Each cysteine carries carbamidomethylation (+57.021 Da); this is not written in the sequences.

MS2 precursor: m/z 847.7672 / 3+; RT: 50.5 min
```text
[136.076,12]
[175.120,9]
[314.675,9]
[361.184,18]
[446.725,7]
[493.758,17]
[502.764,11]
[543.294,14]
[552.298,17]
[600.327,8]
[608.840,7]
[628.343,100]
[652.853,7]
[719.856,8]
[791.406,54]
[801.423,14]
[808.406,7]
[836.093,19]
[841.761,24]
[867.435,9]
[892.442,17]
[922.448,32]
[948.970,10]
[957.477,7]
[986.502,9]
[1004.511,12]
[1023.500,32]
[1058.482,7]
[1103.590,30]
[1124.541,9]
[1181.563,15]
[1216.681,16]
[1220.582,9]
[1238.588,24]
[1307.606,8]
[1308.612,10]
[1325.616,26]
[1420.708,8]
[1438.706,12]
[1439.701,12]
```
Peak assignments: 175.120: y1; 361.184: y3; 628.343: y6; 314.675: y6++; 791.406: y7; 922.448: y8; 1023.500: y9; 1124.541: y10; 1181.563: y11; 1238.588: y12; 1325.616: y13; 1438.706: y14; 719.856: y14++; 1004.511: b8; 502.764: b8++; 1103.590: b9; 552.298: b9++; 1216.681: b10; 608.840: b10++; 957.477: b17++; 1220.582: y12-H2O; 1307.606: y13-H2O; 986.502: b8-H2O; 493.758: b8-H2O++; 543.294: b9-H2O++; 600.327: b10-NH3++; 801.423: b15-H2O++; 867.435: b16-NH3++; 948.970: b17-NH3++; 841.761: prec-H2O+++; 136.076: imm(Y); 1308.612: y13-H2O isotope; 1439.701: y14 isotope
Interpretation: [Acetyl]-RKDLYANTVLSGGTTMYPGIADR
Est. probability: 99%
Other contenders: none in contention
PTMs: acetylation on the N-terminus | Precursor mass error: +4.1 ppm | Share of listed intensity explained: 89%

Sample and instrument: The material is from Homo sapiens. How were the ions fragmented? By HCD.